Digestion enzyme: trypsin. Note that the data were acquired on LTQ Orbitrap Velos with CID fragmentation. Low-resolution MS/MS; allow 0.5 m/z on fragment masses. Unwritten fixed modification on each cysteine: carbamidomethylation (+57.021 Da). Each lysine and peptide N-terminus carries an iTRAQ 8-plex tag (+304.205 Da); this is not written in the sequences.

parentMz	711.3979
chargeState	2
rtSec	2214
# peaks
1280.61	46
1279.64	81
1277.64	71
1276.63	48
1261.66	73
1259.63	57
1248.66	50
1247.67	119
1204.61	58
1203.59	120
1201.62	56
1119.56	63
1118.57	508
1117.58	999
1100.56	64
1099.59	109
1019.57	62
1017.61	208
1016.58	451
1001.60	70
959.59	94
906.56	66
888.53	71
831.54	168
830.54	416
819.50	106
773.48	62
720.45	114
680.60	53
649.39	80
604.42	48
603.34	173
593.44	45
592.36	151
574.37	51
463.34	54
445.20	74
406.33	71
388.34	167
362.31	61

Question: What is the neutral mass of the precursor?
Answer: Neutral mass: 1420.781 Da; formula: (m/z − 1.00728) × 2.

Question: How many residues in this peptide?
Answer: The peptide has 11 residues.

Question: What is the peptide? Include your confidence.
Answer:
* TGEGAVSLVER [secure]

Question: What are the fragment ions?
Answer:
1016.58 → y10
830.54 → y8
1017.61 → y10 isotope
603.34 → y5
831.54 → y8 isotope
592.36 → b3
1247.67 → b10
720.45 → b5
819.50 → b6
959.59 → y9
649.39 → b4
445.20 → b2-H2O
406.33 → b1
888.53 → b7-H2O
1001.60 → b8-H2O
906.56 → b7
1019.57 → b8
773.48 → y7
463.34 → b2
574.37 → b3-H2O
1248.66 → b10 isotope
604.42 → y5 isotope
593.44 → b3 isotope